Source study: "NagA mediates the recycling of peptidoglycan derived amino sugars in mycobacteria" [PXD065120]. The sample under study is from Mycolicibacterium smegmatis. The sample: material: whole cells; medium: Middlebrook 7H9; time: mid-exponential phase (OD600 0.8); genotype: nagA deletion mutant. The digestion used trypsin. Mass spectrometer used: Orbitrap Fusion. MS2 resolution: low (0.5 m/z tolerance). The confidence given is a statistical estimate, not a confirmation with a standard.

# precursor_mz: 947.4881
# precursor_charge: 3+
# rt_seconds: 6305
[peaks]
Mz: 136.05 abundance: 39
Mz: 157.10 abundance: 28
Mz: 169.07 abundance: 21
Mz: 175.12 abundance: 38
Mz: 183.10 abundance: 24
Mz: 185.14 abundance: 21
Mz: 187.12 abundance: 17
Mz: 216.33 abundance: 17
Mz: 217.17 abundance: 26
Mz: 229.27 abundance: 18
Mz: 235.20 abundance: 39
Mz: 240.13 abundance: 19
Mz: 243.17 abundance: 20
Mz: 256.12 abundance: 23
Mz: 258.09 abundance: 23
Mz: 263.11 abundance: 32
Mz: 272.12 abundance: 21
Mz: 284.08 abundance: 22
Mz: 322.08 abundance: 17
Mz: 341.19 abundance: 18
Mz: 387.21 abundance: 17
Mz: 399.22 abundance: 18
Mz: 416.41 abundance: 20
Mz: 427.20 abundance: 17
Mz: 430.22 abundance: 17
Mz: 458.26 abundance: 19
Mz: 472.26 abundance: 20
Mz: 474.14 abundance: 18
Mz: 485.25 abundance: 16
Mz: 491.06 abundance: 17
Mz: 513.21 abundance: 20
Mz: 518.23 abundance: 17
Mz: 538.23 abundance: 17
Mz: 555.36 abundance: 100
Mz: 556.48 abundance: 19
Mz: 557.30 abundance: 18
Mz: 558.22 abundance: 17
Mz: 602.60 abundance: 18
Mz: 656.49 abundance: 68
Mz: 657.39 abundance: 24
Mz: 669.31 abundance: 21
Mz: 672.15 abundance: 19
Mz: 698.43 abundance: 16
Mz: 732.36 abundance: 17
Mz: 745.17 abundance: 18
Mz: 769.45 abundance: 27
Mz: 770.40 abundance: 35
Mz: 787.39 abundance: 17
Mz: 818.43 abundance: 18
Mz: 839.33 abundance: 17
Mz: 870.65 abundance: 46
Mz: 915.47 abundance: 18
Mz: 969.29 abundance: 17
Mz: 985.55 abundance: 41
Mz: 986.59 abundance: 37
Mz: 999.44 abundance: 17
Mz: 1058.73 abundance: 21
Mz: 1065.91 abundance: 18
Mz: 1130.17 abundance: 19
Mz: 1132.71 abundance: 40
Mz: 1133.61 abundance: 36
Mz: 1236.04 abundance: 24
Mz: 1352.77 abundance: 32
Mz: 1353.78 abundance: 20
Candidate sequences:
#1 ALADTNTVAVSM[Oxidation]IGQGYFDTLTPAVLR - 0.99
Formula: C125H202N32O41S | Calculated mass: 2839.4426 Da | Bonds covered: 13 of 26 | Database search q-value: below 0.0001 | Protein: Glycine dehydrogenase (decarboxylating) (gcvP, A0QYF7) | Location: 79-105 | Protein's organism: Mycolicibacterium smegmatis | Observed mass: 2839.442 Da | Order not fixed by the main ion series: A1-L2, N6-Q15, G16-Y17, T20-L21, V25-L26
Peak assignments: imm. Y = 136.05; a2 or y1-H2O = 157.10; y1 = 175.12; b2 = 185.14; b3 = 256.12; y3 = 387.21; y4 = 458.26; b5 = 472.26; y5 = 555.36; y5 iso1 = 556.48; y6 = 656.49; y6 iso1 = 657.39; b7-H2O = 669.31; b15++ = 745.17; y7 or y14++ = 769.45; b9-H2O = 839.33; y8 = 870.65; y9 = 985.55; y10 = 1132.71; y10 iso1 = 1133.61; y23++ = 1236.04; y12 = 1352.77; y12 iso1 = 1353.78